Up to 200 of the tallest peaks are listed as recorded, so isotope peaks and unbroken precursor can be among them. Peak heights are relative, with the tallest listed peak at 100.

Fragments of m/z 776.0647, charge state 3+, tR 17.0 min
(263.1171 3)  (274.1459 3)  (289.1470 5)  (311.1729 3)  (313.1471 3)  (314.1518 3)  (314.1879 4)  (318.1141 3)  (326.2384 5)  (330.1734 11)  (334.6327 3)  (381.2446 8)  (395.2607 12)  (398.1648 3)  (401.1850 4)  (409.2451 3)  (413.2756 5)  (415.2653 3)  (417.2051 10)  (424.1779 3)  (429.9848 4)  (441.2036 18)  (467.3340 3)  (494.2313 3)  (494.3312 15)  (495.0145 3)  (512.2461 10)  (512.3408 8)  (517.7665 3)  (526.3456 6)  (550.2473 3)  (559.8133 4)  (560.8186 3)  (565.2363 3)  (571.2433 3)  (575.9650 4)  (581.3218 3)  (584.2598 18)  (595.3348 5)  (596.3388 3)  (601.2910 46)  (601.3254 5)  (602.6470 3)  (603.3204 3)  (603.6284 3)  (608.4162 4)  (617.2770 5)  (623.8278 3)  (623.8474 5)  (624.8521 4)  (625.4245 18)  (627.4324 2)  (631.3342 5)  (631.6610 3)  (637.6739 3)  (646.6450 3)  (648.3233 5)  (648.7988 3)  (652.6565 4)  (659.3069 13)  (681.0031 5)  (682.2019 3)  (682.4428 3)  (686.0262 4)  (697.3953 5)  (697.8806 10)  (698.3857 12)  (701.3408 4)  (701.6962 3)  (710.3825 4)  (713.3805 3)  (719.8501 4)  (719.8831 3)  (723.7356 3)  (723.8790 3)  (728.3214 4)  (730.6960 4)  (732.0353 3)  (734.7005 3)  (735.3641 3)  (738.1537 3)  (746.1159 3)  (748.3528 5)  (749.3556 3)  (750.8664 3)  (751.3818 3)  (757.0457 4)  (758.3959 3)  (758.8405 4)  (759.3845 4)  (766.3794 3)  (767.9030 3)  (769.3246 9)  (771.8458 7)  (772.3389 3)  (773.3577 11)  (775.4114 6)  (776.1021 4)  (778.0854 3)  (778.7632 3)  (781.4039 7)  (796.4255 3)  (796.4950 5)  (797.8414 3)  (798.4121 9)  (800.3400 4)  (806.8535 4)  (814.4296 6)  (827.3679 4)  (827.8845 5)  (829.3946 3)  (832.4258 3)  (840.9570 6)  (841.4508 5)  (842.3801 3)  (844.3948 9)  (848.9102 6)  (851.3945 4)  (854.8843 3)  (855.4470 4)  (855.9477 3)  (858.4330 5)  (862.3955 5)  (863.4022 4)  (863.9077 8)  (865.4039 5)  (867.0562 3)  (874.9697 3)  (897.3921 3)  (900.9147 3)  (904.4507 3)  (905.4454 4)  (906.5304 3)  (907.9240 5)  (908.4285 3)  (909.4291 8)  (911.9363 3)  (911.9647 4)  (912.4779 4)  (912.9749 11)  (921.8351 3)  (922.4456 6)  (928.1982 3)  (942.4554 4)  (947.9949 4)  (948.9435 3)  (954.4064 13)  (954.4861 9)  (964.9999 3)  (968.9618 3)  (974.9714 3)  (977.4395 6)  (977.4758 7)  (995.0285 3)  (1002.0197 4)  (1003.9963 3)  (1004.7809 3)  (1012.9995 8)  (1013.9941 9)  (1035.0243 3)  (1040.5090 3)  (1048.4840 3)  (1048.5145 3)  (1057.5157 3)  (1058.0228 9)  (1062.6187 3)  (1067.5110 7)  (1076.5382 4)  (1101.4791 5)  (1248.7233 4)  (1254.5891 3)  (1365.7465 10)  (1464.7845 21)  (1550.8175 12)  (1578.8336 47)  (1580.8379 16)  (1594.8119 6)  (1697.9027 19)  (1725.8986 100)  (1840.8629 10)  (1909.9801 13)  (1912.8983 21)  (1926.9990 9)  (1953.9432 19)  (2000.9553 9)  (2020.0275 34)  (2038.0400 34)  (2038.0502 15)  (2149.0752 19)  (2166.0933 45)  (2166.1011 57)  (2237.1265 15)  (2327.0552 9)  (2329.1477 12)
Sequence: VLLSVLGNHQGAGFANFPSQQAA (99%)
PTMs: none
Theoretical neutral mass: 2325.1866 Da
Precursor mass error: -6.1 ppm
Share of listed intensity explained: 43%
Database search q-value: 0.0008
Measured neutral mass: 2325.172 Da
Peptide ends: one end was not made by the enzyme
Residues whose order the peaks leave open: V1-L2, H9-G11
Ion assignments: 289.15 y3, 417.21 y4, 601.29 y6, 748.35 y7, 862.40 y8, 851.39 y17²⁺, 907.92 y18²⁺, 2000.96 y20, 1057.52 y21²⁺, 326.24 b3, 413.28 b4, 512.34 b5, 625.42 b6, 682.44 b7, 796.50 b8, 559.81 b11²⁺, 595.33 b12²⁺, 623.85 b13²⁺, 697.40 b14²⁺, 1464.78 b15, 1578.83 b16, 1725.90 b17, 911.96 b18²⁺, 1909.98 b19, 2038.05 b20, 2166.10 b21, 2237.13 b22, 584.26 y6-NH3, 844.39 y8-H2O, 842.38 y17-H2O²⁺, 948.94 y19-NH3²⁺, 1048.51 y21-H2O²⁺, 395.26 b4-H2O, 494.33 b5-H2O, 723.88 b15-H2O²⁺, 781.40 b16-NH3²⁺, 2020.03 b20-H2O, 2149.08 b21-NH3, 1697.90 a17, 313.15 int. PSQ, 441.20 int. PSQQ, 512.25 int. PSQQA, 749.36 y7+i, 863.40 y8+i, 908.43 y18²⁺+i

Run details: Enzymatic digestion was performed using trypsin. Data were collected with CID fragmentation on timsTOF Pro.